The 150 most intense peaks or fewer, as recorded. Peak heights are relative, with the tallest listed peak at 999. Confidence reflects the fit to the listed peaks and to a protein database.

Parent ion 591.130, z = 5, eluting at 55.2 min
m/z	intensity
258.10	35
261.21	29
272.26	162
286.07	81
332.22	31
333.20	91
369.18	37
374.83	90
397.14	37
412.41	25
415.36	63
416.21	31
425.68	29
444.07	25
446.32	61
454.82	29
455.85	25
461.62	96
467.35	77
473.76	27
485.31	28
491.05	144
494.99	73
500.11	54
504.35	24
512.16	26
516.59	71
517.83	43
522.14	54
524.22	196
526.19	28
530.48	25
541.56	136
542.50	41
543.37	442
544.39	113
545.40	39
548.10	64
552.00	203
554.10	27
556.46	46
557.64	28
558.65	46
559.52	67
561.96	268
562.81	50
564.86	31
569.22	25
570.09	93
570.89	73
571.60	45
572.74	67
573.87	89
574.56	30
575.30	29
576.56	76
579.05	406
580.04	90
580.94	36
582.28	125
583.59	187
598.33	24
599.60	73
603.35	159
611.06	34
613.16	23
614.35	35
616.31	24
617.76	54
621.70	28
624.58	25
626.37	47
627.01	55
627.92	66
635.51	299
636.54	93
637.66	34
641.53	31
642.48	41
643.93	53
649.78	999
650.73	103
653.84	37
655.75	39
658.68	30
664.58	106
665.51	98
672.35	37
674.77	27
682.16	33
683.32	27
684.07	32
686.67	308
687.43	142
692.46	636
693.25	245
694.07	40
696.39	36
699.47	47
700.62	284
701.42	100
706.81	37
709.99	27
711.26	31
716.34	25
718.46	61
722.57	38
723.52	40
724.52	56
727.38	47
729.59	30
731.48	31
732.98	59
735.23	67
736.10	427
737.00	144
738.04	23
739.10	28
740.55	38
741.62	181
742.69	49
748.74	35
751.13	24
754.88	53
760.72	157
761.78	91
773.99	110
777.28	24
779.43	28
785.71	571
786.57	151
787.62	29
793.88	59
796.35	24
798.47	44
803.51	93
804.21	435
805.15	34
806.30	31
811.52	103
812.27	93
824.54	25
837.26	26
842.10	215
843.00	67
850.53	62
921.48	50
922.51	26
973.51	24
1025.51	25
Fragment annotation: y3 (333.20) | y4 (446.32) | y5 (543.37) | y5 2+ (272.26) | y6 (672.35) | y10 2+ (579.05) | y11 2+ (635.51) | y13 2+ (741.62) | y19 3+ (686.67) | b3 (369.18) | b6 (626.37) | b13 2+ (700.62) | b14 2+ (736.10) | b15 2+ (785.71) | b15 3+ (524.22) | b16 2+ (842.10) | b16 3+ (561.96) | y5 isotope (544.39)
Candidate sequences:
- RPDGSIIRFDGNAAVLLNNKQEPIGTR (very high, 99%)
Elemental formula: C127H211N41O40; Calculated mass: 2950.5737 Da; Bond coverage: 12 of 26; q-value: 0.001; Neutral mass: 2950.614 Da; Order taken from the database: R1-D3, G4-I6, I7-R8, F9-A13, N18-Q21, G25-R27

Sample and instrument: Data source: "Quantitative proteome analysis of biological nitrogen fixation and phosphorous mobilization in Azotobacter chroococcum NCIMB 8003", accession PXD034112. The sample: organism: Azotobacter chroococcum; strain: NCIMB 8003; material: cells. Enzyme: trypsin. Instrument used: Orbitrap Fusion. Fragmentation used: CID. Expect fragment mass errors of up to 0.5 m/z.